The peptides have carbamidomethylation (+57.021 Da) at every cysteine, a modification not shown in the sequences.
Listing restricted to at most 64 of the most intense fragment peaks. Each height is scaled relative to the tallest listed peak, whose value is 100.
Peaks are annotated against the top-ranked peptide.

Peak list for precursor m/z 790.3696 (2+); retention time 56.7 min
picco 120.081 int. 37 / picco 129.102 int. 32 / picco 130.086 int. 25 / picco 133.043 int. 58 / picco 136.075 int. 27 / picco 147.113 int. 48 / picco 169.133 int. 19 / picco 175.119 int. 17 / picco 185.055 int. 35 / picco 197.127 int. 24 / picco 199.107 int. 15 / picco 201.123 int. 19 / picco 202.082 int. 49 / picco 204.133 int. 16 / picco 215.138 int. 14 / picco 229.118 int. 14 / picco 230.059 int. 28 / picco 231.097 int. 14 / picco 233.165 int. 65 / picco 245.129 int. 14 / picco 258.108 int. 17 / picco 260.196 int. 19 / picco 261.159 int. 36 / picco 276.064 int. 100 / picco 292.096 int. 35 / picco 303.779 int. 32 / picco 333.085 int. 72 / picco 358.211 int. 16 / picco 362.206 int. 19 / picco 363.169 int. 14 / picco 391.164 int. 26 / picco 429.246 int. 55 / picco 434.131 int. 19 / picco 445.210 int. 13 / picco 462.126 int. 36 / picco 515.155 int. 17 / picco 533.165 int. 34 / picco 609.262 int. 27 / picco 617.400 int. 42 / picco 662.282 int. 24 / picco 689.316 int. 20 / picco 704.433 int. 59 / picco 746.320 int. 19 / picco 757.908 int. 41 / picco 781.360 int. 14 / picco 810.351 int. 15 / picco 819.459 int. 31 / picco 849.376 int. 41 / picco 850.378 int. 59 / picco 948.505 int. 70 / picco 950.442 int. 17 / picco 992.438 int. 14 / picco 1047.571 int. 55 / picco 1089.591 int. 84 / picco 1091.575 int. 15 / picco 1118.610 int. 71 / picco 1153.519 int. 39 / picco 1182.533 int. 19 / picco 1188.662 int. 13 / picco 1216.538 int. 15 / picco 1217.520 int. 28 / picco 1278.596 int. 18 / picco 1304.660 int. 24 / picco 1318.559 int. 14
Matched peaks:
147.113	y1
260.196	y2
617.400	y5
704.433	y6
819.459	y7
948.505	y8
1047.571	y9
1118.610	y10
1304.660	y12
276.064	b2
333.085	b3
462.126	b4
533.165	b5
129.102	y1-H2O
130.086	y1-NH3
515.155	b5-H2O
133.043	a1
434.131	a4
781.360	precursor-H2O^2+
201.123	int(VE-CO)
229.118	int(VE)
233.165	int(FL-CO)
245.129	int(PF)
258.108	int(GEA)
261.159	int(FL)
358.211	int(PFL)
120.081	immonium F
First choice: CDGEAVEN[+0.9840]SPFLIK
Assignment confidence: 99%
Modifications: deamidation on N8
Theoretical neutral mass: 1578.7236 Da
Precursor mass error: +0.7 ppm
Explained intensity: 52%
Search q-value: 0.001
Measured neutral mass: 1578.725 Da
Residues whose order the peaks leave open: C1-D2, P10-L12

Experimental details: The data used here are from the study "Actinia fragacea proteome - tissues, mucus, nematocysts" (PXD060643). The sample material stems from Actinia fragacea. The digestion used trypsin. Measurements were performed with Q Exactive HF as the instrument.